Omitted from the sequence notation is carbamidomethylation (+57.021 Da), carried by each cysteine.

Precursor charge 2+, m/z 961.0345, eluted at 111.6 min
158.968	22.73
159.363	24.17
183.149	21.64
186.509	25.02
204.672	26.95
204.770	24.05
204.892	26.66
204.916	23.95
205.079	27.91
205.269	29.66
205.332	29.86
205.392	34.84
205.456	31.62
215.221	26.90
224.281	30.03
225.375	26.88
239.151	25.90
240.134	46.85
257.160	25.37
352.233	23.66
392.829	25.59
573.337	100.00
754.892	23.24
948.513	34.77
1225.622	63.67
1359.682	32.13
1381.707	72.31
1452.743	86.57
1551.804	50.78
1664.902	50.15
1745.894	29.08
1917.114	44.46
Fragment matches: 573.337 is y5, 948.513 is y8, 1225.622 is y10, 1381.707 is y12, 1452.743 is y13, 1551.804 is y14, 1664.902 is y15, 257.160 is b2, 239.151 is b2-H2O, 240.134 is b2-NH3, 352.233 is b3-H2O
Sequences that fit:
#1 KQIVAGVNYFLDVELGR: 0.90
Mods: none
Formula: C88H141N23O25
Monoisotopic mass: 1920.0469 Da
Precursor error: +3.9 ppm
Protein: Cystatin-C (CST3, P01034)

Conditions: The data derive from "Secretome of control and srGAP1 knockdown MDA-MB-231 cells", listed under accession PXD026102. The origin of the sample is Homo sapiens. Conditions of this sample: strain: MDA-MB-231; material: conditioned medium (secretome); health: breast cancer; time: 48 h conditioning. Digestion was done with trypsin. The peptides were measured on Q Exactive HF.